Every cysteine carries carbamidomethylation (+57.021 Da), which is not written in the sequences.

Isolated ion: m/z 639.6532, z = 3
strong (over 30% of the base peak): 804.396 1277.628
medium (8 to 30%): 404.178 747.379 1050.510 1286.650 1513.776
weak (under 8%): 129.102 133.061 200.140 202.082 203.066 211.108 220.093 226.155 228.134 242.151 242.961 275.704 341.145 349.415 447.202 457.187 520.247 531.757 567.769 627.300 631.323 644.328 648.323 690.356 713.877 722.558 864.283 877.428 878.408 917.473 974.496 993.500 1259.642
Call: VQPKPPHGAAENSLSPSSN (highly likely)
Modified residues: none
Calculated mass: 1915.9388 Da
Bonds covered: 5 of 18
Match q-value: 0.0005
Protein: T-cell surface antigen CD2 (CD2, P06729)
Taxon: Homo sapiens
Labelled peaks: 133.06 is y1 | 220.09 is y2 | 404.18 is y4 | 228.13 is b2 | 713.88 is b14^2+ | 1513.78 is b15 | 202.08 is y2-H2O | 203.07 is y2-NH3 | 211.11 is b2-NH3 | 648.32 is b13-H2O^2+ | 200.14 is a2

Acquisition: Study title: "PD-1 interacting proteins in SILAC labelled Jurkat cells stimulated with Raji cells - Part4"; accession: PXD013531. The sample material stems from Homo sapiens. The study identifies proteins that interact with PD-1 in Jurkat T cells expressing Twin-Strep-tagged PD-1 after contact with SILAC heavy-labelled Raji B cells, expressing or lacking PD-L1, that present the superantigen SEE. Cells were analysed before stimulation and after 2 min of stimulation, in three independent replicates. Recorded for this sample: strain: Jurkat T cells with heavy-labelled Raji B cells; material: PD-1-OST affinity-purified complexes from cell lysate; extract: Strep-Tactin affinity purification. The peptides result from digestion with trypsin. Instrument: Orbitrap Fusion Lumos. Note that fragments of known charge are reported as if singly charged.